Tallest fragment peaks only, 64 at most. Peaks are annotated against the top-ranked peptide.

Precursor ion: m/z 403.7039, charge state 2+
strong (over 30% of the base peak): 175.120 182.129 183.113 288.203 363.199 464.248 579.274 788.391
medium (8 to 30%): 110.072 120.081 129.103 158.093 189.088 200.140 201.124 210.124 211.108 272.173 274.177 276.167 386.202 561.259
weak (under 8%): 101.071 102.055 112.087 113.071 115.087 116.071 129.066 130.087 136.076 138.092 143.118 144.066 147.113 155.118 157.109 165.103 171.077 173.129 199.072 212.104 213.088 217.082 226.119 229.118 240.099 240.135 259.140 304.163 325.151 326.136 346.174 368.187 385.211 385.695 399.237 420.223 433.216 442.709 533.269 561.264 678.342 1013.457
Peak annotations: y1 +R at 175.120, y2 +T at 276.167, y3 +S at 363.199, y4 +T at 464.248, y5 +D at 579.274, y6 +V at 678.342, y1-H2O at 157.109, y1-NH3 at 158.093, y2-NH3 at 259.140, y3-NH3 at 346.174, y5-H2O at 561.264, b2-H2O at 210.124, b2-NH3 at 211.108, b3-H2O at 325.151, b3-NH3 at 326.136, a1 at 101.071, a2 at 200.140, Imm-R-NH3 at 112.087
Candidate: QVDTSTR (prob. 99%)
Mods: none
Precursor mass error: +0.3 ppm
Matched intensity: 40%
Organism: Homo sapiens
Observed mass: 805.393 Da
Specificity: one end was not made by the enzyme

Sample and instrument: The biological material was derived from Homo sapiens. The protease used was trypsin. Acquisition instrument: Q Exactive. Fragment m/z values are singly charged equivalents where a charge could be assigned, and as recorded otherwise.